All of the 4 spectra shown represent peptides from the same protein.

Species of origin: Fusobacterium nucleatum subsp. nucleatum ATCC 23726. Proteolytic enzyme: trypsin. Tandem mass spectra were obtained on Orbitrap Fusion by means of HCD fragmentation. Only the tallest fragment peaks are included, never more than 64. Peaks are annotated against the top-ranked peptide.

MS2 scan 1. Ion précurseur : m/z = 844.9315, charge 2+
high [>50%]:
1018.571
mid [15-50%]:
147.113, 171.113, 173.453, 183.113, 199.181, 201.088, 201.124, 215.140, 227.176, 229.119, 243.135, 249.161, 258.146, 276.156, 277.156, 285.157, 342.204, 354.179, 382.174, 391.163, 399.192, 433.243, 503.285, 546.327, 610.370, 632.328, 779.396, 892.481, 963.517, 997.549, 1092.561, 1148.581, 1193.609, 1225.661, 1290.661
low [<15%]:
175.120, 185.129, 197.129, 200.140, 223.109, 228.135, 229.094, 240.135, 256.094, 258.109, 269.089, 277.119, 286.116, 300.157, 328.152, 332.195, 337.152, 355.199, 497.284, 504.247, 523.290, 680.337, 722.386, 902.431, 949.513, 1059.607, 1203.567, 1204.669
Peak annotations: [(147.113, "y1"), (276.156, "y2"), (503.285, "y4"), (632.328, "y5"), (779.396, "y6"), (892.481, "y7"), (963.517, "y8"), (1092.561, "y9"), (1193.609, "y10"), (1290.661, "y11"), (171.113, "b2"), (285.157, "b3"), (258.146, "y2-H2O"), (382.174, "b4-NH3"), (286.116, "int GNN"), (328.152, "int PTE"), (332.195, "int ALF"), (391.163, "int FEN"), (504.247, "int LFEN")]
Possible sequences:
* LGNNPTEALFENIEK, confident

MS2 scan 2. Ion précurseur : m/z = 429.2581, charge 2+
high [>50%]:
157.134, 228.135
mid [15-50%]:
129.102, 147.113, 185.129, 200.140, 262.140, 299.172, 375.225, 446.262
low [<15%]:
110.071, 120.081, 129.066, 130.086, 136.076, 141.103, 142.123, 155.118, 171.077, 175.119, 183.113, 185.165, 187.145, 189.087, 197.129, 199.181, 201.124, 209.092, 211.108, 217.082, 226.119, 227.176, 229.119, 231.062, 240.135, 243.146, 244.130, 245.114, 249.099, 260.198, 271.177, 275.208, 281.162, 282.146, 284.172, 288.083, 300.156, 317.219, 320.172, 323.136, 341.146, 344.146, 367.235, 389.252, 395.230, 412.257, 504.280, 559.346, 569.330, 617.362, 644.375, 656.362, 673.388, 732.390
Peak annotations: [(147.113, "y1"), (262.140, "y2"), (375.225, "y3"), (446.262, "y4"), (559.346, "y5"), (673.388, "y6"), (185.129, "b2"), (299.172, "b3"), (412.257, "b4"), (129.102, "y1-H2O"), (130.086, "y1-NH3"), (244.130, "y2-H2O"), (245.114, "y2-NH3"), (656.362, "y6-NH3"), (281.162, "b3-H2O"), (282.146, "b3-NH3"), (395.230, "b4-NH3"), (157.134, "a2"), (271.177, "a3"), (200.140, "int IN-CO"), (201.124, "int ID-CO"), (228.135, "int IN"), (229.119, "int ID"), (300.156, "int AID")]
Possible sequences:
* AINLAIDK, confident

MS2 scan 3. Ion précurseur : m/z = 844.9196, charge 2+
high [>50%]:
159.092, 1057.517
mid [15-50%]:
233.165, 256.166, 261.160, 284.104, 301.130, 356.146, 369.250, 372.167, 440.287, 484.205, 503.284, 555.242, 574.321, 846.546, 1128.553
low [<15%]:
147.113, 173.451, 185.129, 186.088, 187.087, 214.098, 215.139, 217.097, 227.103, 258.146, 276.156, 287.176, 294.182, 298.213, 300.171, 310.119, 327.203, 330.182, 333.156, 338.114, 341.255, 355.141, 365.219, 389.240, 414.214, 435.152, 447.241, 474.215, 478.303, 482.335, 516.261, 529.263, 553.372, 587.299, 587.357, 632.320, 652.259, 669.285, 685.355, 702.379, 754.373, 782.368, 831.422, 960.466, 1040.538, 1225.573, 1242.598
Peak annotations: [(147.113, "y1"), (276.156, "y2"), (389.240, "y3"), (503.284, "y4"), (574.321, "y5"), (702.379, "y6"), (831.422, "y7"), (960.466, "y8"), (1057.517, "y9"), (529.263, "y9 2+"), (1128.553, "y10"), (1242.598, "y11"), (261.160, "b2"), (447.241, "b3"), (632.320, "b5"), (258.146, "y2-H2O"), (685.355, "y6-NH3"), (1225.573, "y11-NH3"), (233.165, "a2"), (186.088, "int NA"), (227.103, "int PE"), (300.171, "int LW"), (301.130, "int WN"), (356.146, "int PEE"), (372.167, "int WNA"), (414.214, "int LWN"), (484.205, "int PEEQ"), (555.242, "int PEEQA"), (669.285, "int PEEQAN"), (159.092, "imm. W")]
Possible sequences:
* FLWNAPEEQANLEK, confident

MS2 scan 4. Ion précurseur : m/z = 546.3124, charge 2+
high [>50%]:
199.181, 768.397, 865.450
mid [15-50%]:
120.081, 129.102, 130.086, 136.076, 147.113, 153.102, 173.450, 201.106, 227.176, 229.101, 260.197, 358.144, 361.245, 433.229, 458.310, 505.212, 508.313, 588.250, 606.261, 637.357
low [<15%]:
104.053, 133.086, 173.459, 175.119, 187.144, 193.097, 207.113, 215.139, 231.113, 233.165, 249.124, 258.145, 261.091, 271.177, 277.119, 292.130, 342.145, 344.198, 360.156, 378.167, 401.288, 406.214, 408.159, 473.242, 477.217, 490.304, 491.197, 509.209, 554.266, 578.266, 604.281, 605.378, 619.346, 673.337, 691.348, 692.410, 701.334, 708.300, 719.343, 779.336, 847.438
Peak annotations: [(147.113, "y1"), (260.197, "y2"), (361.245, "y3"), (508.313, "y4"), (637.357, "y5"), (768.397, "y6"), (865.450, "y7"), (433.229, "y7 2+"), (227.176, "b2"), (129.102, "y1-H2O"), (130.086, "y1-NH3"), (490.304, "y4-H2O"), (619.346, "y5-H2O"), (847.438, "y7-H2O"), (199.181, "a2"), (187.144, "int TL-CO"), (201.106, "int PM-CO"), (215.139, "int TL"), (229.101, "int PM"), (231.113, "int FT-H2O"), (249.124, "int FT"), (261.091, "int ME"), (277.119, "int EF"), (358.144, "int PME"), (360.156, "int EFT-H2O"), (378.167, "int EFT"), (408.159, "int MEF"), (505.212, "int PMEF"), (509.209, "int MEFT"), (606.261, "int PMEFT"), (719.343, "int PMEFTL"), (104.053, "imm. M"), (120.081, "imm. F")]
Possible sequences:
* LLPMEFTLK, confident

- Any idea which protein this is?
  ABC transporter, substrate-binding protein, family 5 (dppA, D5RB36).

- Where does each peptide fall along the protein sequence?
  LGNNPTEALFENIEK (123-137), AINLAIDK (280-287), FLWNAPEEQANLEK (313-326), LLPMEFTLK (336-344).

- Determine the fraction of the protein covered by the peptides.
  Of 495 residues, they cover 46 (9%).